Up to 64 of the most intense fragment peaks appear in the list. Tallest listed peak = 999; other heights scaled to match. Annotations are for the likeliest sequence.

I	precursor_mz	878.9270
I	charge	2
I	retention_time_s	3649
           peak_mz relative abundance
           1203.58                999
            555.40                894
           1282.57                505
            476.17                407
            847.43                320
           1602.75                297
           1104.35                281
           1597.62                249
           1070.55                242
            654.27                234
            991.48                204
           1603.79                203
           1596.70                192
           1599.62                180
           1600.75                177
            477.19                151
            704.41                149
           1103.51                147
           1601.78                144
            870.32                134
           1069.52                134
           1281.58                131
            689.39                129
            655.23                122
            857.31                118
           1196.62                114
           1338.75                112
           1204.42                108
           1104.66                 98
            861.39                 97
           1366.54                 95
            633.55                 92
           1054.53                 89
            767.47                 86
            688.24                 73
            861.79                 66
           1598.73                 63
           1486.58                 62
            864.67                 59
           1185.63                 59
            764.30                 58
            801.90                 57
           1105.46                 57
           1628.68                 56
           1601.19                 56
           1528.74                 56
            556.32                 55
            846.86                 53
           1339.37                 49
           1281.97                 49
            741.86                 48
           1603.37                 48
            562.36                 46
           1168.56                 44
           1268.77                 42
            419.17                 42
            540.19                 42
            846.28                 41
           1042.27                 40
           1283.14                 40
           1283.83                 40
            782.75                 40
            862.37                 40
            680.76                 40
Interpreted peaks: y3 at 419.17; y4 at 476.17; y4 isotope at 477.19; b3 at 654.27; b3 isotope at 655.23; y6 at 688.24; y8-NH3 at 857.31; b7 at 1069.52; y10 at 1103.51; b9 at 1281.58
Best hit: (+304.21)-SFDTQGEPDGFPR, probability 0.90
Modifications: a TMTpro tag on the N-terminus
Error: +0.3 ppm
Share of listed intensity explained: 17%
Backbone bonds with an ion: 4 of 12
Protein's organism: Streptomyces formicae
Measured neutral mass: 1755.839 Da

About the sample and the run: Material from Streptomyces formicae was analysed. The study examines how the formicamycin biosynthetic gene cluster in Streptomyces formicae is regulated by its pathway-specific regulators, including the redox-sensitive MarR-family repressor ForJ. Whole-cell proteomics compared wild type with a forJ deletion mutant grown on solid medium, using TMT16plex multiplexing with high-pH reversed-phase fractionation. Recorded for this sample: material: whole-cell biomass; medium: SFM agar; time: 5 days growth. Protein digestion was performed with trypsin. The peptide ions were fragmented by CID; the mass spectrometer was Orbitrap Eclipse. Fragments were measured at unit resolution, so match them within 0.5 m/z.